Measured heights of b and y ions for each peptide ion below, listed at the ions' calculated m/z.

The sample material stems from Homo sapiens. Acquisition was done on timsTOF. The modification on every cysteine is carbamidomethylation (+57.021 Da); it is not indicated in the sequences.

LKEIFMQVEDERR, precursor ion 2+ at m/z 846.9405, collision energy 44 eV
371.229	394 b3;
460.263	394 y3;
575.290	350 y4;
704.332	999 y5;
762.422	430 b6;
890.480	412 b7;
931.459	184 y7;
1062.500	315 y8;
1118.591	473 b9;
1209.568	184 y9;
1233.618	403 b10;
1322.652	456 y10;
1362.661	570 b11

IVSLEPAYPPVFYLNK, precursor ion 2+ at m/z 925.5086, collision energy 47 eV
213.160	304 b2;
300.192	260 b3;
374.240	233 y3;
413.276	376 b4;
537.303	468 y4;
542.318	233 b5;
639.371	277 b6;
684.372	334 y5;
710.408	194 b7;
783.440	110 y6;
873.472	295 b8;
880.493	322 y7;
977.545	999 y8;
1140.609	200 y9;
1166.646	182 b11;
1211.646	188 y10;
1308.699	331 y11

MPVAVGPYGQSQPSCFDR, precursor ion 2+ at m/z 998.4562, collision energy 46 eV
399.206	581 b4;
498.274	550 b5;
555.296	184 b6;
652.349	897 b7;
909.388	459 y7;
1000.492	999 b10;
1498.638	316 y13;
1668.744	428 y15

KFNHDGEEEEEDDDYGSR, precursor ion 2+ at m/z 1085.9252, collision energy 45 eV
390.214	999 b3;
482.236	342 y4;
642.299	253 b5;
712.290	211 y6;
828.363	333 b7;
956.359	249 y8;
957.406	150 b8;
1086.449	474 b9;
1644.578	169 y14

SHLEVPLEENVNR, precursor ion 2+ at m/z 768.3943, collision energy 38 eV
225.098	111 b2;
289.162	63 y2;
338.182	427 b3;
467.225	526 b4;
502.273	179 y4;
566.293	999 b5;
631.316	202 y5;
663.346	67 b6;
760.358	26 y6;
776.430	183 b7;
873.442	141 y7;
905.473	167 b8;
970.495	573 y8;
1034.515	93 b9;
1069.564	100 y9;
1148.558	93 b10;
1198.606	139 y10;
1311.690	190 y11